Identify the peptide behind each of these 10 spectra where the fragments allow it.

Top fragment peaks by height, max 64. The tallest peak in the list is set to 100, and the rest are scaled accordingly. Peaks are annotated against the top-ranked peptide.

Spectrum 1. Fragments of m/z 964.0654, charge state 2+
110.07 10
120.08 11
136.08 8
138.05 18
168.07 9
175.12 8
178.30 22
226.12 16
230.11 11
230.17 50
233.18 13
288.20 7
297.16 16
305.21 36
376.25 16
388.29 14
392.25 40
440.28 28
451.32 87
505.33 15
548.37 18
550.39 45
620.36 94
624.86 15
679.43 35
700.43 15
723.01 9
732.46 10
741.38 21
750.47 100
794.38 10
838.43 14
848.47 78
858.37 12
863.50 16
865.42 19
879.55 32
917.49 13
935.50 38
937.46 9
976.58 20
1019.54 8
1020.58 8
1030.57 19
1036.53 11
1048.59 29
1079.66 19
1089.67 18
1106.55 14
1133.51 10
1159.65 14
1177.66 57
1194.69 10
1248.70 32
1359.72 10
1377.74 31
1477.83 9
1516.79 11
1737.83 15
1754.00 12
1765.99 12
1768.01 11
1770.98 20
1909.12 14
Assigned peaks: 451.32 is y1, 550.39 is y2, 679.43 is y3, 879.55 is y5, 1079.66 is y7, 1194.69 is y8, 392.25 is b1, 505.33 is b2, 620.36 is b3, 848.47 is b5, 935.50 is b6, 1048.59 is b7, 1248.70 is b9, 1377.74 is b10, 1177.66 is y8-NH3, 917.49 is b6-H2O, 1030.57 is b7-H2O, 305.21 is whole tag
Leading candidate: (+304.21)-SLDLDSIISEVK(+304.21) 75%; or none of these 25%
Precursor neutral mass: 1926.116 Da

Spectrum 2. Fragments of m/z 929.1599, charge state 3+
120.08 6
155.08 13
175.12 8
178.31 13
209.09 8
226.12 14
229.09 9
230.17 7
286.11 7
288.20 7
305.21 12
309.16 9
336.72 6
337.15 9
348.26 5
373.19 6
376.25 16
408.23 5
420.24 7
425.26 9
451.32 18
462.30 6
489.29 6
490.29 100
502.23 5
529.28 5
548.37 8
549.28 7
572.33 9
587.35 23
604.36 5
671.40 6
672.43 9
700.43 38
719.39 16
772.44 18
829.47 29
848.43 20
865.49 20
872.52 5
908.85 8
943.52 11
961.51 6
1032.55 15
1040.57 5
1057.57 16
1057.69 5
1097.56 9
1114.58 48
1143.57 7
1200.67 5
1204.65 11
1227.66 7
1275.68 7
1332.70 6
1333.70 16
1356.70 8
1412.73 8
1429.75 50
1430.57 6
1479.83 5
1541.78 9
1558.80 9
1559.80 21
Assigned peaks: 175.12 is y1, 288.20 is y2, 425.26 is y3, 572.33 is y4, 671.40 is y5, 772.44 is y6, 1204.65 is y10, 1275.68 is y11, 1332.70 is y12, 1429.75 is y13, 1558.80 is y14, 376.25 is b1, 490.29 is b2, 587.35 is b3, 700.43 is b4, 829.47 is b5, 943.52 is b6, 1114.58 is b8, 1227.66 is b9, 1356.70 is b10, 408.23 is y3-NH3, 1412.73 is y13-NH3, 1541.78 is y14-NH3, 1097.56 is b8-NH3, 348.26 is a1, 462.30 is a2, 672.43 is a4, 155.08 is PG internal, 226.12 is PGA internal, 229.09 is NN internal, 286.11 is NNG internal, 373.19 is PGAF internal, 502.23 is PGAFE internal, 120.08 is imm(F), 305.21 is whole tag
Leading candidate: (+304.21)-ANPLENNGIEPGAFEGVTVFHIR 99%
Error: +2.1 ppm | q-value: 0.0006 | Precursor neutral mass: 2784.458 Da | Stretches of unproven order: N7-G8, F14-V17

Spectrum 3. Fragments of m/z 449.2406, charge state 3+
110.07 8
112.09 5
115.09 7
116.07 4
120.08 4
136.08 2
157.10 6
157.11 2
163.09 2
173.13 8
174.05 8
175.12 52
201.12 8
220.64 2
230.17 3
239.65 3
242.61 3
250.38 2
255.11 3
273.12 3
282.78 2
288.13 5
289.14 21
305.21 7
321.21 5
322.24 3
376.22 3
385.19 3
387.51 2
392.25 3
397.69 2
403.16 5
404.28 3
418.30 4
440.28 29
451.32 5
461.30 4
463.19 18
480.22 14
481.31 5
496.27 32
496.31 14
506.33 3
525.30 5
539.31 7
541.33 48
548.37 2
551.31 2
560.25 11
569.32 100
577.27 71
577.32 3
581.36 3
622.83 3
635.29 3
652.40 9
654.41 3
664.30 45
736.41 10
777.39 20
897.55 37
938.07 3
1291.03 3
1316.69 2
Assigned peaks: 175.12 is y1, 480.22 is y3, 577.27 is y4, 289.14 is y4^2, 664.30 is y5, 777.39 is y6, 569.32 is b2, 157.11 is y1-H2O, 273.12 is y2-NH3, 463.19 is y3-NH3, 560.25 is y4-NH3, 551.31 is b2-H2O, 541.33 is a2, 654.41 is a3, 173.13 is IS-CO internal, 201.12 is IS internal, 288.13 is PW(+3.99) internal, 403.16 is PW(+3.99)D internal, 112.09 is imm(R-NH3), 136.08 is imm(Y), 305.21 is whole tag
Leading candidate: (+304.21)-TYISPW(+3.99)DR 90%
Error: +0.1 ppm | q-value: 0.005 | Precursor neutral mass: 1344.700 Da | Stretches of unproven order: T1-Y2, W6-D7

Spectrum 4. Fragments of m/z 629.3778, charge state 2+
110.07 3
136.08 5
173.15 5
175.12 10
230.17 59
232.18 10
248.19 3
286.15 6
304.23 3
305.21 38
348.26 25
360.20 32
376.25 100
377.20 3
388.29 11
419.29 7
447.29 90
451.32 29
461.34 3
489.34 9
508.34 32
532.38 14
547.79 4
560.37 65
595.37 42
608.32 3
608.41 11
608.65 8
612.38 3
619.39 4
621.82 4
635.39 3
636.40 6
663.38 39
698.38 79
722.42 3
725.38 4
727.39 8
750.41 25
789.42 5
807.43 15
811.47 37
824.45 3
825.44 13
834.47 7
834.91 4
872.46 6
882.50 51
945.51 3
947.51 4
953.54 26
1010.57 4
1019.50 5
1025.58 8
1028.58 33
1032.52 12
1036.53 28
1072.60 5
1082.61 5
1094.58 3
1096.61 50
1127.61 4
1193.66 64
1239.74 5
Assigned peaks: 451.32 is y1, 508.34 is y2, 595.37 is y3, 698.38 is y4, 811.47 is y5, 882.50 is y6, 376.25 is b1, 447.29 is b2, 560.37 is b3, 663.38 is b4, 750.41 is b5, 807.43 is b6, 789.42 is b6-H2O, 348.26 is a1, 419.29 is a2, 532.38 is a3, 635.39 is a4, 722.42 is a5, 305.21 is whole tag
Leading candidate: [+304.2071]-AAICSGK[+304.2071] 90%
Precursor neutral mass: 1256.741 Da

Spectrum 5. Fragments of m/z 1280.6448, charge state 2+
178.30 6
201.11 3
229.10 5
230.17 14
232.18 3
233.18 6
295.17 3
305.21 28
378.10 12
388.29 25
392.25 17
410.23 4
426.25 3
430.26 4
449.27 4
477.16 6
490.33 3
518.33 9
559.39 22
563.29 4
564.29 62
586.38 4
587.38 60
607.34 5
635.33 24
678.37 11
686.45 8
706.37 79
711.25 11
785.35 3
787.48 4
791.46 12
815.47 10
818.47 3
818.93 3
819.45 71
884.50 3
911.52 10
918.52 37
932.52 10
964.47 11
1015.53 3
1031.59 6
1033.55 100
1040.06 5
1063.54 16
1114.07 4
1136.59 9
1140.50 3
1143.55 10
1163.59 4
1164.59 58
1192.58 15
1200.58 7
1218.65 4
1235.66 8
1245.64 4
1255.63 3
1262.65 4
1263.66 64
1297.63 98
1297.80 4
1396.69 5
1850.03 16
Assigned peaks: 711.25 is y6, 1143.55 is y7, 1200.58 is y8, 1297.63 is y9, 1396.69 is y10, 392.25 is b1, 449.27 is b2, 564.29 is b3, 635.33 is b4, 706.37 is b5, 819.45 is b6, 918.52 is b7, 1033.55 is b8, 1164.59 is b9, 1263.66 is b10, 1850.03 is b13, 1114.07 is b16^2, 1163.59 is b17^2, 1015.53 is b8-H2O, 1245.64 is b10-H2O, 607.34 is a4, 678.37 is a5, 791.46 is a6, 1136.59 is a9, 1235.66 is a10, 201.11 is PM-CO internal, 229.10 is PM internal, 378.10 is PMC[+45.9877] internal, 477.16 is PMC[+45.9877]V internal, 490.33 is GK[+304.2071] internal, 587.38 is PGK[+304.2071] internal, 686.45 is VPGK[+304.2071] internal, 815.47 is PGK[+304.2071]PM internal, 964.47 is PGK[+304.2071]PMC[+45.9877] internal, 305.21 is whole tag
Leading candidate: [+304.2071]-SGDAAIVDMVPGK[+304.2071]PMC[+45.9877]VES 90%
Precursor neutral mass: 2559.275 Da

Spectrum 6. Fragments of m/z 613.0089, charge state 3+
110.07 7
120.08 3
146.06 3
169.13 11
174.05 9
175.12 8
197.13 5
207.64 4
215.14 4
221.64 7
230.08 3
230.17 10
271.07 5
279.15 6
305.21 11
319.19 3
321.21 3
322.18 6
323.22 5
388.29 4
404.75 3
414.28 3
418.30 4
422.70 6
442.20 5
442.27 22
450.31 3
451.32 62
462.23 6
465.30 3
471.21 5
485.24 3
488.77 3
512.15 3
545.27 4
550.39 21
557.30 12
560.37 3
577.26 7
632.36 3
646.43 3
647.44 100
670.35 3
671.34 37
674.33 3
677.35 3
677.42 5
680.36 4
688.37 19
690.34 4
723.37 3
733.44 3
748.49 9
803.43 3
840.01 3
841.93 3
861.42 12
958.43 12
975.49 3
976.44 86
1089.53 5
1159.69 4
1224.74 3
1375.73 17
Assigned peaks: 451.32 is y1, 550.39 is y2, 647.44 is y3, 748.49 is y4, 442.27 is b1, 221.64 is b1^2, 557.30 is b2, 279.15 is b2^2, 671.34 is b3, 861.42 is b4, 976.44 is b5, 1089.53 is b6, 545.27 is b6^2, 422.70 is b4-NH3^2, 958.43 is b5-H2O, 414.28 is a1, 169.13 is PV-CO internal, 197.13 is PV internal, 215.14 is LT internal, 230.08 is DN internal, 110.07 is imm(H), 305.21 is whole tag
Leading candidate: (+304.21)-HDNW(+3.99)DLTPVK(+304.21) 90%
Error: +1.2 ppm | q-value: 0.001 | Precursor neutral mass: 1836.005 Da | Stretches of unproven order: none

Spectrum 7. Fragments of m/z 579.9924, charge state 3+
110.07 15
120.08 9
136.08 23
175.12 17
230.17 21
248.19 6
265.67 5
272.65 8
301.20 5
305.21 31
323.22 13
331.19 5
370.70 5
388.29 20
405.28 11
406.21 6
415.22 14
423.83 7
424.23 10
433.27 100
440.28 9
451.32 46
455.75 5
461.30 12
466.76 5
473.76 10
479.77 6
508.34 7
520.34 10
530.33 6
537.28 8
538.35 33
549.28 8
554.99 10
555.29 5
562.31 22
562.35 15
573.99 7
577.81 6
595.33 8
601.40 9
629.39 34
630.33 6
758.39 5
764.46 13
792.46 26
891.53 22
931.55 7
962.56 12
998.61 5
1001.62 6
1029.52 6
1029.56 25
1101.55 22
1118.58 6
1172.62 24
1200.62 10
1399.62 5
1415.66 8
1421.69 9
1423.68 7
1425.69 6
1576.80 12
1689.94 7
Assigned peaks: 451.32 is y1, 538.35 is y2, 424.23 is y5^2, 473.76 is y6^2, 555.29 is y7^2, 433.27 is b1, 530.33 is b2, 629.39 is b3, 792.46 is b4, 891.53 is b5, 962.56 is b6, 1101.55 is b7, 1200.62 is b8, 520.34 is y2-H2O, 758.39 is y4-H2O, 415.22 is y5-H2O^2, 405.28 is a1, 601.40 is a3, 764.46 is a4, 1172.62 is a8, 573.99 is parent-H2O^3, 136.08 is imm(Y), 305.21 is whole tag
Leading candidate: (+304.21)-QPVYVADVSK(+304.21) with an aluminium ion in place of three protons (+23.958 Da); the site is not settled 90%
Precursor neutral mass: 1736.955 Da

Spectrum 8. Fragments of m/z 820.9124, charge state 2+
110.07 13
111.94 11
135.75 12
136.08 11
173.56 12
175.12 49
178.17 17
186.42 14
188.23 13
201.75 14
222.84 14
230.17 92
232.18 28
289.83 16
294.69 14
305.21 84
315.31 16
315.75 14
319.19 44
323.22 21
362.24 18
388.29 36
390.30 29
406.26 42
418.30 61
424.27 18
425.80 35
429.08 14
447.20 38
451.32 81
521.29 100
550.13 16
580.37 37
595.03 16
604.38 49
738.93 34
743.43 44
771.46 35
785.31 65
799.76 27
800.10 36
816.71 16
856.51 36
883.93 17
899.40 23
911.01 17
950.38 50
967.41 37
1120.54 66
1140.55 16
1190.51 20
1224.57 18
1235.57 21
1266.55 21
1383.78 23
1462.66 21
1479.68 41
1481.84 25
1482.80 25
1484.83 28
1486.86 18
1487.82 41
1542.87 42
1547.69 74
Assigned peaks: 451.32 is y1, 580.37 is y2, 743.43 is y3, 856.51 is y4, 1120.54 is y6, 1235.57 is y7, 406.26 is b1, 521.29 is b2, 785.31 is b4, 1190.51 is b7, 136.08 is imm(Y), 305.21 is whole tag
Leading candidate: [+304.2071]-TN[+0.9840]C[+45.9877]DLYEK[+304.2071] 85%; or none of these 15%
Precursor neutral mass: 1639.810 Da

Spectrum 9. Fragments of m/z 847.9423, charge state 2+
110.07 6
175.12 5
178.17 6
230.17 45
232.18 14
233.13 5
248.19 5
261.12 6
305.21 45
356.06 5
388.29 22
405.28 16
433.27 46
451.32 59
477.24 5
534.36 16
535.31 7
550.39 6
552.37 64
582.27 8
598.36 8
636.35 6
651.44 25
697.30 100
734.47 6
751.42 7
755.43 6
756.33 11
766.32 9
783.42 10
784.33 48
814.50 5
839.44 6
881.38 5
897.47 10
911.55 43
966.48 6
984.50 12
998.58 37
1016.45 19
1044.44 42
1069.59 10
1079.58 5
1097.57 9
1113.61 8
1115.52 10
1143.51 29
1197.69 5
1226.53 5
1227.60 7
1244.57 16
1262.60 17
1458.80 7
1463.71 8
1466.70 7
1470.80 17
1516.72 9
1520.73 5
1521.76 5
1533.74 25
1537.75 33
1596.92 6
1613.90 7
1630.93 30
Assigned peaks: 451.32 is y1, 552.37 is y2, 651.44 is y3, 814.50 is y4, 911.55 is y5, 998.58 is y6, 1113.61 is y7, 1262.60 is y8, 433.27 is b1, 582.27 is b2, 697.30 is b3, 784.33 is b4, 881.38 is b5, 1044.44 is b6, 1143.51 is b7, 1244.57 is b8, 534.36 is y2-H2O, 766.32 is b4-H2O, 405.28 is a1, 756.33 is a4, 1016.45 is a6, 1115.52 is a7, 233.13 is PY-CO internal, 261.12 is PY internal, 305.21 is whole tag
Leading candidate: [+304.2071]-QC[+45.9877]DSPYVTK[+304.2071] 90%
Precursor neutral mass: 1693.870 Da

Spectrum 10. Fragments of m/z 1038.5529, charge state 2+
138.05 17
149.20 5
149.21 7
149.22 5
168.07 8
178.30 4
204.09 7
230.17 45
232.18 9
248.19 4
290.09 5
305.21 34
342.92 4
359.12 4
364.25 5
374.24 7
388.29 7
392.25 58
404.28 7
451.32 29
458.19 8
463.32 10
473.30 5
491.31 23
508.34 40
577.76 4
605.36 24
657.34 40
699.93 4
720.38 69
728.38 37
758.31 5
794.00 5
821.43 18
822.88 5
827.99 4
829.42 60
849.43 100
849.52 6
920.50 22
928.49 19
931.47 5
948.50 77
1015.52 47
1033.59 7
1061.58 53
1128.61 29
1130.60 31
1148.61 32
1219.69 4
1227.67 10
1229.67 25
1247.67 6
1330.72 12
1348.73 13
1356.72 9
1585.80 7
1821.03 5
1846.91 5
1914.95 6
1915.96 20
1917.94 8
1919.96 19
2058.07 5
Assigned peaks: 451.32 is y1, 508.34 is y2, 657.34 is y3, 728.38 is y4, 829.42 is y5, 928.49 is y6, 1015.52 is y7, 1128.61 is y8, 1227.67 is y9, 1356.72 is y10, 1585.80 is y12, 392.25 is b1, 491.31 is b2, 605.36 is b3, 720.38 is b4, 849.43 is b5, 948.50 is b6, 1061.58 is b7, 1148.61 is b8, 1247.67 is b9, 1348.73 is b10, 473.30 is b2-H2O, 931.47 is b6-NH3, 1130.60 is b8-H2O, 1229.67 is b9-H2O, 1330.72 is b10-H2O, 364.25 is a1, 463.32 is a2, 821.43 is a5, 920.50 is a6, 1033.59 is a7, 1219.69 is a9, 359.12 is NDE internal, 458.19 is VNDE internal, 305.21 is whole tag
Leading candidate: [+304.2071]-SVNDEVLSVTAC[+45.9877]GK[+304.2071] 90%
Precursor neutral mass: 2075.091 Da

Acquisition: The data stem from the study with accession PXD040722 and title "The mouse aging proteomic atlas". Sample from Mus musculus. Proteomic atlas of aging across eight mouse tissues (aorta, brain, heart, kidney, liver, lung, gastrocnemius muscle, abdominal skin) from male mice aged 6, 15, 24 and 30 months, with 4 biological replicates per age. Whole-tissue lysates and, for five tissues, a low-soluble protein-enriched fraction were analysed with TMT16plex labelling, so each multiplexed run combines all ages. The peptides result from digestion with trypsin. Spectrometer: Orbitrap Fusion Lumos.